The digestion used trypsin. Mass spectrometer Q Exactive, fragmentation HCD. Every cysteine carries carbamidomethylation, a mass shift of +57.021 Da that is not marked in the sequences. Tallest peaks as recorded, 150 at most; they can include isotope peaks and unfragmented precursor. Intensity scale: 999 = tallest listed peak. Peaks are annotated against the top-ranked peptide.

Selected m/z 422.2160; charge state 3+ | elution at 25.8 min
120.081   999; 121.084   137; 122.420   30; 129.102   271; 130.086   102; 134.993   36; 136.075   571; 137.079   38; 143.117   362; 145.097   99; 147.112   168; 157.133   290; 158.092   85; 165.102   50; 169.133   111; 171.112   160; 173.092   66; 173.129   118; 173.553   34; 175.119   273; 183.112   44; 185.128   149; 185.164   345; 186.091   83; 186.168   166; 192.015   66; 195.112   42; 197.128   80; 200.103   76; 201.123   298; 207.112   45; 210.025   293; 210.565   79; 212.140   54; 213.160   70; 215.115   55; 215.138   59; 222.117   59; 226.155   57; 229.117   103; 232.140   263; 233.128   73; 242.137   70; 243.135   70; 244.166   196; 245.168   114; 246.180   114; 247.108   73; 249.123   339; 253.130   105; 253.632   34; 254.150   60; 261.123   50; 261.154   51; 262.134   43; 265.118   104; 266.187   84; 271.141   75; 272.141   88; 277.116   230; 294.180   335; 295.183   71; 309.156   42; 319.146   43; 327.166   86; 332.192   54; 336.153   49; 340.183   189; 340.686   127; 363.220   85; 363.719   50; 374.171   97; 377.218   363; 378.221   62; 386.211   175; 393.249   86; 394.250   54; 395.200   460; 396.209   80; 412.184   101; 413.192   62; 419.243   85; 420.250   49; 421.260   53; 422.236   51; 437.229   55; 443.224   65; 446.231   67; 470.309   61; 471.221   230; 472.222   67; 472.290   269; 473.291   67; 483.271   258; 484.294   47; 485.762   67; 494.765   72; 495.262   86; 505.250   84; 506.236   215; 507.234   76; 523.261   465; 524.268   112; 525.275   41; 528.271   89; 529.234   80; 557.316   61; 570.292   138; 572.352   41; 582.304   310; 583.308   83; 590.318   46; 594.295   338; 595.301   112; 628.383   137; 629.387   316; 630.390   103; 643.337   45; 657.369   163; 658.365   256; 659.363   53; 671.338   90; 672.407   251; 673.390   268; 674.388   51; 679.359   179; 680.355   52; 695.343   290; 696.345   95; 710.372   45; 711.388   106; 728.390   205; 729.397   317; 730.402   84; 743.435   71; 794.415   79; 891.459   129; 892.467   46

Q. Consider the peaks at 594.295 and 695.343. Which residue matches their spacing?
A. The spacing comes out at 101.048. That corresponds to threonine (T), residue mass 101.048.

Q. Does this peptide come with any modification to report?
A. No, none.

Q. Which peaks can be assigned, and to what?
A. 175.119 = y1 +R | 232.140 = y2 +G | 395.200 = y3 +Y | 523.261 = y4 +Q | 262.134 = y4(2+) | 594.295 = y5 +A | 695.343 = y6 +T | 794.415 = y7 +V | 891.459 = y8 +P | 446.231 = y8(2+) | 494.765 = y9(2+) +P | 277.116 = b2 +FE | 374.171 = b3 +P | 471.221 = b4 +P | 570.292 = b5 +V | 671.338 = b6 +T | 158.092 = y1-17 | 215.115 = y2-17 | 505.250 = y4-18 | 506.236 = y4-17 | 437.229 = y8-18(2+) | 485.762 = y9-18(2+) | 249.123 = a2 | 443.224 = a4 | 294.180 = PPV internal | 120.081 = imm. F | 136.075 = imm. Y | 121.084 = imm. F+i | 137.079 = imm. Y+i | 295.183 = PPV internal+i | 472.222 = b4+i | 495.262 = y9(2+)+i | 524.268 = y4+i | 525.275 = y4+2i | 595.301 = y5+i | 696.345 = y6+i | 892.467 = y8+i

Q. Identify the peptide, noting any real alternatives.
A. {"FEPPVTAQYGR": 0.99}

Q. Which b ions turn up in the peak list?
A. b2, b3, b4, b5 and b6.

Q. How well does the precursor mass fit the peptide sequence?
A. The error is +1.1 ppm relative to the theoretical m/z of 422.2155.

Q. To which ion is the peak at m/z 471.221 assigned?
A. The peak at m/z 471.221 belongs to b4, i.e. the first 4 residues (FEPP), charge 1+.

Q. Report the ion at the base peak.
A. m/z 120.081: imm. F, the immonium ion of phenylalanine.